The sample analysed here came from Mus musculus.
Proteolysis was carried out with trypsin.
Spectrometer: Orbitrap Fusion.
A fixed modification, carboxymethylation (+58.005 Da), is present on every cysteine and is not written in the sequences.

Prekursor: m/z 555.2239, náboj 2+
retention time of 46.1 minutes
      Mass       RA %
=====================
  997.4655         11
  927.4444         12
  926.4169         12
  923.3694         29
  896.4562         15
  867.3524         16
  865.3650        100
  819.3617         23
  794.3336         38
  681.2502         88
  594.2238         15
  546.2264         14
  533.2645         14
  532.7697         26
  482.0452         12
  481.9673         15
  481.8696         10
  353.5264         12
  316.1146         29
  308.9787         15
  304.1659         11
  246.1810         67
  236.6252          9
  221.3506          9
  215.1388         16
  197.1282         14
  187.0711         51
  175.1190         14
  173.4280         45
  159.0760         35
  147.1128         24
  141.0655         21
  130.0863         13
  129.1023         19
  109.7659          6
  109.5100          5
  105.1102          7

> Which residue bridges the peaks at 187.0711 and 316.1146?
For a gap of 129.0435, the match is glutamate (E), with residue mass 129.0426.

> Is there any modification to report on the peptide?
Modifications to report: none.

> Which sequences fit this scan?
GEELSCEER 99%

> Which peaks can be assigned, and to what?
159.0760 = a2, 175.1190 = y1, 187.0711 = b2, 304.1659 = y2, 316.1146 = b3, 546.2264 = precursor-H2O²⁺, 594.2238 = y4, 681.2502 = y5, 794.3336 = y6, 923.3694 = y7

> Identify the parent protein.
14-3-3 protein sigma (Sfn, O70456), residues 33 to 41.

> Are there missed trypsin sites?
Zero missed sites.

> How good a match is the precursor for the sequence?
Expected m/z 555.2244; deviation -0.9 ppm.

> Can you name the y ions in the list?
y1, y2, y4, y5, y6 and y7.